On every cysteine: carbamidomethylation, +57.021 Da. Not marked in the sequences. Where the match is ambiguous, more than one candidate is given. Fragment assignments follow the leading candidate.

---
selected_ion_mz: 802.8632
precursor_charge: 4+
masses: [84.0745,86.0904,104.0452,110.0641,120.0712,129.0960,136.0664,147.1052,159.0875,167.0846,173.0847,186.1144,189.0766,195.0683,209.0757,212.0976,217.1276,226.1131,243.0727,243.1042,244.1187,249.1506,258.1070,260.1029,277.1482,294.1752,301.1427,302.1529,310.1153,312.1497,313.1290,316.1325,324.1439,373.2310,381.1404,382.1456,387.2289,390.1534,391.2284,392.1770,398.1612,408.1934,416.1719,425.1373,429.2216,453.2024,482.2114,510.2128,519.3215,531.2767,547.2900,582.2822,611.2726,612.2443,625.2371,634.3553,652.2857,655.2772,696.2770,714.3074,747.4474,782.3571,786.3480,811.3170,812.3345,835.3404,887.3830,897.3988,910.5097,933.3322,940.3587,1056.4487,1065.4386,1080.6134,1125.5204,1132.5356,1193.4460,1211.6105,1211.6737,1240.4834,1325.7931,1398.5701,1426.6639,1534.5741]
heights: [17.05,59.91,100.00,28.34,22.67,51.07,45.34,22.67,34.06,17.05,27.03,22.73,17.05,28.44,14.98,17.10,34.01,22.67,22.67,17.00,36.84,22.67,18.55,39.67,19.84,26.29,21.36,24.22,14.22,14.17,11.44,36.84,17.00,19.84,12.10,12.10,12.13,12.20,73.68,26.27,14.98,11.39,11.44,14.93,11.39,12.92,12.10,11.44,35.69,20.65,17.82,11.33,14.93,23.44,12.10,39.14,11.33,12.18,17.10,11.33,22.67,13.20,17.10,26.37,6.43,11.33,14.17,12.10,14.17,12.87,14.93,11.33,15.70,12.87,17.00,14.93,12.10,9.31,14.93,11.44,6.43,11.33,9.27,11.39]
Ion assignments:
260.1029 → b2
391.2284 → y3
519.3215 → y4
547.2900 → y13(3+)
634.3553 → y5
747.4474 → y6
910.5097 → y7
1080.6134 → y9
1132.5356 → y19-H2O(2+)
Sequence: MQEAS[Phospho]N[Deamidated]GKDTMTGHWEIMGLYIDKPFK (confidence 35%) or MQEASNGKDT[Phospho]MTGHWEIMGLYIDKPFK with an M+1 precursor (confidence 25%) or MQEASNGKDTMT[Phospho]GHWEIMGLYIDKPFK with an M+1 precursor (confidence 15%) or MQEAS[Phospho]NGKDTMTGHWEIMGLYIDKPFK with an M+1 precursor (confidence 15%)
Protein match: Phosphopentomutase (drm, P46353)
Location: 78-104
Precursor neutral mass: 3207.424 Da

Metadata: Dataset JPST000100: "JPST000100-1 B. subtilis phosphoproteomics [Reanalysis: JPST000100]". The sample material stems from Bacillus subtilis. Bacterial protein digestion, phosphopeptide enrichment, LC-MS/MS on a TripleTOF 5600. Experimental condition: extract: phosphopeptide enrichment. Proteolysis: trypsin. The mass spectrometer was TripleTOF 5600.